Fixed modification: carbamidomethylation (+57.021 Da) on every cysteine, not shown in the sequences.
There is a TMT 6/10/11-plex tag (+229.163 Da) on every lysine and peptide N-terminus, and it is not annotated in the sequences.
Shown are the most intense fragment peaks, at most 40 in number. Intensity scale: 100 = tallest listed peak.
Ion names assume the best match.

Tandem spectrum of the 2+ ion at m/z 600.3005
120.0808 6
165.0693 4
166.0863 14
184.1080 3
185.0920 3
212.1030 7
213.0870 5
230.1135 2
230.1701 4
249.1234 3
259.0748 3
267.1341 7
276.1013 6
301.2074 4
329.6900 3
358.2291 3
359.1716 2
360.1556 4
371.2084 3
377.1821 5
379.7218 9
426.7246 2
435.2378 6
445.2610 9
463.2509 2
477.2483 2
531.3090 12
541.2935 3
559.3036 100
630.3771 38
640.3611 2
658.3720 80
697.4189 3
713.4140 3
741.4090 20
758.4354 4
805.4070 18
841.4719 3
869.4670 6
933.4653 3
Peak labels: 166.0863 = y1+ +F, 267.1341 = y2+ +T, 301.2074 = b1+ +A, 358.2291 = b2+ +G, 445.2610 = b3+ +S, 559.3036 = b4+ +N, 658.3720 = b5+ +V, 805.4070 = b6+ +M(+15.99), 933.4653 = b7+ +Q, 249.1234 = y2-H2O+, 377.1821 = y3-H2O+, 541.2935 = b4-H2O+, 640.3611 = b5-H2O+, 741.4090 = b6-CH4SO+, 869.4670 = b7-CH4SO+, 531.3090 = a4+, 630.3771 = a5+, 212.1030 = int. QT-H2O, 230.1135 = int. QT, 276.1013 = int. M(+15.99)Q, 120.0808 = immonium F, 230.1701 = tag ion
Likeliest peptide: AGSNVM(+15.99)QTF
Confidence: very strong
Molecular formula: C48[13C]4H83N12[15N]O17S
Theoretical neutral mass: 1198.5855 Da
Mass error: +0.8 ppm
Share of listed intensity explained: 85%
Cleavage: one end was not made by the enzyme

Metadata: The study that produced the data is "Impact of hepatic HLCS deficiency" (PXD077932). Taxonomy: Mus musculus. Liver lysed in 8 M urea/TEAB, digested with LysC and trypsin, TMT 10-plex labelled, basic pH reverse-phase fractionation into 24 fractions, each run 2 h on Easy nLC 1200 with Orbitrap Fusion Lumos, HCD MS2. Sample conditions: run type: fraction series; material: liver; genotype: Hlcs floxed; time: 24 h fasted; tmt mix: eGFP-injected control and iCre-injected Hlcs liver knockout; fraction: 24. The protease here was trypsin. Instrument: Orbitrap Fusion Lumos, HCD.